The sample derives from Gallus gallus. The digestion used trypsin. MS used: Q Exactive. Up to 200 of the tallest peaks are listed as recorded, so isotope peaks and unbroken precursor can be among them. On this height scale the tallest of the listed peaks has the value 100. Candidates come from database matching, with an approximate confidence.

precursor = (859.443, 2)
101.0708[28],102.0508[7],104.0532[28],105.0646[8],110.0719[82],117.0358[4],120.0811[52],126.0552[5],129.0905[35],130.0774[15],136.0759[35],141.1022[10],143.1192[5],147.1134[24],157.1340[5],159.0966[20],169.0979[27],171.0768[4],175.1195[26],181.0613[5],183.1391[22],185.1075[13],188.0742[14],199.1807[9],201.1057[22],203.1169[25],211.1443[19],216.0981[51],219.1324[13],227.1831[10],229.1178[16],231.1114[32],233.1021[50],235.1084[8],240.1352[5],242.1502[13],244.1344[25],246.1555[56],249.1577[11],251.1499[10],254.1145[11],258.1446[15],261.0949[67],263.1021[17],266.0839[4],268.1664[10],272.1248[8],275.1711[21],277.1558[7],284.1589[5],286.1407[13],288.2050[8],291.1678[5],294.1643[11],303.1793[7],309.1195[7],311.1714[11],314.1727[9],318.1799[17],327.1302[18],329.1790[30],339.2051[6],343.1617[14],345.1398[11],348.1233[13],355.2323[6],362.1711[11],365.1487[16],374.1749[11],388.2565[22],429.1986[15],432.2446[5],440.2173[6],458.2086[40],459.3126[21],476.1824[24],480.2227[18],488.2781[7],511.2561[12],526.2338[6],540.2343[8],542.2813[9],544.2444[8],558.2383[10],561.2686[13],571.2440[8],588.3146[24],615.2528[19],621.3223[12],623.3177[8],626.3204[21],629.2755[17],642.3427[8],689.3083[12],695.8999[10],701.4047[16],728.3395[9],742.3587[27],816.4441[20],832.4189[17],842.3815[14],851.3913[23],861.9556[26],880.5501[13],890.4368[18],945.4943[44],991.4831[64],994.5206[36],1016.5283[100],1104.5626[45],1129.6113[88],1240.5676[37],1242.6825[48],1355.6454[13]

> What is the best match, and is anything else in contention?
{"MESQLLAEDLEALQK": 0.90}

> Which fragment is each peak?
147.1134 [y(1)], 275.1711 [y(2)], 388.2565 [y(3)], 816.4441 [y(7)], 945.4943 [y(8)], 1016.5283 [y(9)], 1129.6113 [y(10)], 261.0949 [b(2)], 348.1233 [b(3)], 476.1824 [b(4)], 258.1446 [y(2)-NH3], 314.1727 [int. LAE], 327.1302 [int. ESQ-H2O], 345.1398 [int. ESQ], 355.2323 [int. QLL], 429.1986 [int. LAED], 101.0708 [Q immonium], 104.0532 [M immonium]
Further peaks fit a co-eluting peptide: DTFNHLTTWLEDAR (2+, m/z 859.91): 175.1195 [y(1)], 246.1555 [y(2)], 615.2528 [b(5)], 728.3395 [b(6)], 890.4368 [y(7)], 991.4831 [y(8)]